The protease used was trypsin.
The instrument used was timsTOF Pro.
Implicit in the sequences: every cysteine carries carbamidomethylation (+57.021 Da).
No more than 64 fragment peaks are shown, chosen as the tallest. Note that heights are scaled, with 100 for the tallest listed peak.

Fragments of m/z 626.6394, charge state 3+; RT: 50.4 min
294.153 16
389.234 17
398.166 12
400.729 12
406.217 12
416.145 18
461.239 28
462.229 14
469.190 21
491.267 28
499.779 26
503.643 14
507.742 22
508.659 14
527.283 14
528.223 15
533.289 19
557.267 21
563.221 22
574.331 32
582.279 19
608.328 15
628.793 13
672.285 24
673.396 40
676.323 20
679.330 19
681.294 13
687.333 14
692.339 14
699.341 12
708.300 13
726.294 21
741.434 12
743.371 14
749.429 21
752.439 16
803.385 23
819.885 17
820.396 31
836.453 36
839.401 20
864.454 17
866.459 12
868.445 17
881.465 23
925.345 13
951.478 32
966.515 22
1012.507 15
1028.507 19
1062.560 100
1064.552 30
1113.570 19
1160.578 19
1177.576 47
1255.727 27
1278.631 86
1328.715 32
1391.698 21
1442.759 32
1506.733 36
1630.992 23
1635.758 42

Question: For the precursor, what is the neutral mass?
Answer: It is 1876.896 Da, since (m/z − 1.00728) × 3 gives that value.

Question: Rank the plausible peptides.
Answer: ELEDLTDPTDSRVLM(ox)K
Chance of being right: 0.99

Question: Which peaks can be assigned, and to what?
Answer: y2+ = 294.153 | y6+ = 749.429 | y7+ = 864.454 | y9+ = 1062.560 | y10+ = 1177.576 | y11+ = 1278.631 | y12+ = 1391.698 | y13+ = 1506.733 | y14+ = 1635.758 | y10-NH3+ = 1160.578 | b4-H2O+ = 469.190 | b5-H2O+ = 582.279 | int(PTDSR) = 557.267

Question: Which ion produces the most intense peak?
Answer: What appears at m/z 1062.560 is y9+, namely the last 9 residues (PTDSRVLMK), charge 1+.

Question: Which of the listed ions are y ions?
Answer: y2, y6, y7, y9, y10, y11, y12, y13 and y14.

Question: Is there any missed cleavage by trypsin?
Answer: The chain stayed uncut after R12, which makes 1.

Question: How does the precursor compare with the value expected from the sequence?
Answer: The deviation from the calculated m/z of 626.6435 is -6.6 ppm.